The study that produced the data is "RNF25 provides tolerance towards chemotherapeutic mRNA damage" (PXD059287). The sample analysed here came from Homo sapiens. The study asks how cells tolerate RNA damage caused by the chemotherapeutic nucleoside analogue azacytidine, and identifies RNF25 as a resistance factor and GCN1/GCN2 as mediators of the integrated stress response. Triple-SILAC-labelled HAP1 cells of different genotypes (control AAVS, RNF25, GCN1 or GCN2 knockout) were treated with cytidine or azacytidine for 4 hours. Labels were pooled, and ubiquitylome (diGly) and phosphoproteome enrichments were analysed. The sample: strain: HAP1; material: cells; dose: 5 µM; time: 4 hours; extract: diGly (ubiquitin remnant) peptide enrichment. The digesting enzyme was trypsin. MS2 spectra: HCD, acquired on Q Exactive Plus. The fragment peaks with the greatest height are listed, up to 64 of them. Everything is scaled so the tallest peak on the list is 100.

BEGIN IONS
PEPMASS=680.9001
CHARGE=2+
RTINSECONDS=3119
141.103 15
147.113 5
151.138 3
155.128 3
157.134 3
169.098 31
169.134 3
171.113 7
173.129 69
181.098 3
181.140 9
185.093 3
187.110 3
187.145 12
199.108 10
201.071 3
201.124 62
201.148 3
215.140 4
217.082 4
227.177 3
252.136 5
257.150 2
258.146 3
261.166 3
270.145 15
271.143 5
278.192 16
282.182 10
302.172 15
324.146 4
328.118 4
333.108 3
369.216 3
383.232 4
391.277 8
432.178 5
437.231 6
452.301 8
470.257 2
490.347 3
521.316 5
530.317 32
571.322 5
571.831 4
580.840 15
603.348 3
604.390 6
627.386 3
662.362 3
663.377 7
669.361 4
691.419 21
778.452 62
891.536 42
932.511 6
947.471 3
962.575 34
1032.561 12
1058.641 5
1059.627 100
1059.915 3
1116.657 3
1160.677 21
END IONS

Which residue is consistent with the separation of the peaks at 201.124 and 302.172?
Delta = 101.048; match: threonine (T) (residue mass 101.048).

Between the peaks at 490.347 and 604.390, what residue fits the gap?
Delta = 114.043; match: asparagine (N) (residue mass 114.043).

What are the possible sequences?
TVTPALSSNVLPR[+6.0201]
Confidence in the match: secure, 99%
Runners-up: none found

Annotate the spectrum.
* 181.14 = y1
* 278.19 = y2
* 391.28 = y3
* 490.35 = y4
* 604.39 = y5
* 691.42 = y6
* 778.45 = y7
* 891.54 = y8
* 962.58 = y9
* 1059.63 = y10
* 530.32 = y10²⁺
* 1160.68 = y11
* 580.84 = y11²⁺
* 201.12 = b2
* 302.17 = b3
* 470.26 = b5
* 261.17 = y2-NH3
* 521.32 = y10-H2O²⁺
* 571.83 = y11-H2O²⁺
* 173.13 = a2
* 141.10 = int. PA-CO
* 169.10 = int. PA
* 171.11 = int. TP-CO
* 181.10 = int. TP-H2O
* 199.11 = int. TP
* 252.14 = int. TPA-H2O
* 270.15 = int. TPA
* 282.18 = int. PAL
* 369.22 = int. VTPA
* 383.23 = int. TPAL